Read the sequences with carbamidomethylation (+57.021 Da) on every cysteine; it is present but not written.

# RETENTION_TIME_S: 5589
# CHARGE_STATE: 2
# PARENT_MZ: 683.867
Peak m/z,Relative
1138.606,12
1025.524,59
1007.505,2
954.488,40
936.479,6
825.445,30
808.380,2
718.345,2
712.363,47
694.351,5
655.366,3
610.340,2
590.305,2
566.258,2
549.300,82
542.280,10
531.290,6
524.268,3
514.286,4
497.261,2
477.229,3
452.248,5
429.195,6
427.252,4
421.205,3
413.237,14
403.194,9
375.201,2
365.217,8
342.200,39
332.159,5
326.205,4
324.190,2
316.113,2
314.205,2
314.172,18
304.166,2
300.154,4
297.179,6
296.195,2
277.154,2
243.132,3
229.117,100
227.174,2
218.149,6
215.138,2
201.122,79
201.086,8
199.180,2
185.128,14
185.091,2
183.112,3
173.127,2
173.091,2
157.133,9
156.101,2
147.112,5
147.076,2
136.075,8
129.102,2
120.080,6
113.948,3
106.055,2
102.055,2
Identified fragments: immonium E at 102.055, immonium F at 120.080, y1-H2O at 129.102, immonium Y at 136.075, y1 at 147.112, int. LA-CO at 157.133, int. AE-CO at 173.091, int. PS at 185.091, int. LA at 185.128, int. LL-CO at 199.180, int. AE at 201.086, a2 at 201.122, int. EL-CO at 215.138, y2 at 218.149, int. LL at 227.174, b2 at 229.117, int. EL at 243.132, int. LY at 277.154, int. LAE at 314.172, a3 at 314.205, b3-H2O at 324.190, int. PSF at 332.159, b3 at 342.200, y3 at 365.217, int. PSFA at 403.194, b4 at 413.237, int. LLAE at 427.252, y4 at 452.248, int. AELY at 477.229, a5 at 514.286, b5-H2O at 524.268, y5-H2O at 531.290, b5 at 542.280, y5 at 549.300, b6 at 655.366, y6-H2O at 694.351, y6 at 712.363, y7 at 825.445, y8-H2O at 936.479, y8 at 954.488, y9-H2O at 1007.505, y9 at 1025.524, y10 at 1138.606
Top candidate: DLLAELYPSFAK
Confidence: firm
Close rivals: none found
Modifications: none | Formula: C65H99N13O19 | Calculated mass: 1365.7180 Da | Share of listed intensity explained: 92% | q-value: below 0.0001 | Source protein: Photosystem I P700 chlorophyll a apoprotein A1 (psaA, P06406) | Neutral mass: 1365.719 Da

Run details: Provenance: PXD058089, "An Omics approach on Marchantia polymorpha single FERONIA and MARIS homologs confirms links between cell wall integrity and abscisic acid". Derived from Marchantia polymorpha. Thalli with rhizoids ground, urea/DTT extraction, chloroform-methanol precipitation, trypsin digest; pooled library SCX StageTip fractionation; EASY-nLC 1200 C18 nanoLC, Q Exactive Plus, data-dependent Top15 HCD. Sample conditions: run type: fraction series; material: thallus with rhizoids; pooled conditions: Tak-1, Tak-2, Mpfer-1, Mpmri-1; extract: strong cation exchange fractionation; fraction: SCX fraction 8. The peptides result from digestion with trypsin. Measured on Q Exactive Plus (HCD).